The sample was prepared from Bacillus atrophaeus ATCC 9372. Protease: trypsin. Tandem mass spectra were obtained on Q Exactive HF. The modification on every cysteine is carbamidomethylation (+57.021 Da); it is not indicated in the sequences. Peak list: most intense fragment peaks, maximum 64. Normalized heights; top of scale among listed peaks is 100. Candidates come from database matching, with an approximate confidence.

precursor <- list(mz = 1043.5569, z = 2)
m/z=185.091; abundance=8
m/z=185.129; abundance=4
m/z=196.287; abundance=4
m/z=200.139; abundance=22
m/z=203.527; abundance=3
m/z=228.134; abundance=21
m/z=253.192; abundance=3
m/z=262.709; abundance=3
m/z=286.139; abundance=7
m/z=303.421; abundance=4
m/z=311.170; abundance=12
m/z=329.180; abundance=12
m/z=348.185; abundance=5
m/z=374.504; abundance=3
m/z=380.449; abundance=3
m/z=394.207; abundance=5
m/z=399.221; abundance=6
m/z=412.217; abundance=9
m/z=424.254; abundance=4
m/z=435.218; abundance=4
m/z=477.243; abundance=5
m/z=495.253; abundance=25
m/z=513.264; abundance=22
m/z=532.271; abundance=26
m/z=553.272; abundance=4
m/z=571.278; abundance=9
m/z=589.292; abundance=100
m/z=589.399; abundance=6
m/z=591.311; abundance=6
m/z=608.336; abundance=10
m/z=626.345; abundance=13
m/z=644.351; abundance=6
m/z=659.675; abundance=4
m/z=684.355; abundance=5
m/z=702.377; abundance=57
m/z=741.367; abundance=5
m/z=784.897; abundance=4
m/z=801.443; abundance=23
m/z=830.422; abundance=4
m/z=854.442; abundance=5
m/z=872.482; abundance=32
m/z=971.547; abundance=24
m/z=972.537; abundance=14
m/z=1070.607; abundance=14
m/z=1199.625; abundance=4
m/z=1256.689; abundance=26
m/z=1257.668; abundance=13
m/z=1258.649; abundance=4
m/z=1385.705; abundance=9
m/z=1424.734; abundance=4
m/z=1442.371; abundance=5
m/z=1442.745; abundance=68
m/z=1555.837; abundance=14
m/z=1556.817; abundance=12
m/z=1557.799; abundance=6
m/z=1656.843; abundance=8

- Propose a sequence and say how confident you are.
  {"NITTTIGEGEVVAVIGPSGSGK": 0.99}

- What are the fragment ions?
  589.292: y7, 1442.745: y16, 702.377: y8, 872.482: y10, 532.271: y6, 1256.689: y14, 971.547: y11, 801.443: y9, 200.139: a2, 513.264: b5-H2O, 228.134: b2, 1555.837: y17, 1070.607: y12, 626.345: b6-H2O, 329.180: b3, 311.170: b3-H2O, 571.278: y7-H2O, 412.217: b4-H2O, 185.091: PS internal, 286.139: GEV internal, 399.221: EVVA internal, 644.351: b6, 684.355: b7-NH3, 348.185: y4, 1424.734: y16-H2O, 435.218: y5, 830.422: b8

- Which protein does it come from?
  High affinity arginine ABC transporter (ATP-binding protein) (BATR1942_10290, A0ABM5LYL3), residues 19 to 40.

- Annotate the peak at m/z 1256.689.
  Ion: y14. m/z: 1256.689. Corresponds to the last 14 residues (GEVVAVIGPSGSGK), charge 1+.

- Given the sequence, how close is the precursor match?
  The error is +1.9 ppm relative to the theoretical m/z of 1043.5550.

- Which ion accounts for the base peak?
  m/z 589.292 = y7; the last 7 residues (GPSGSGK), charge 1+.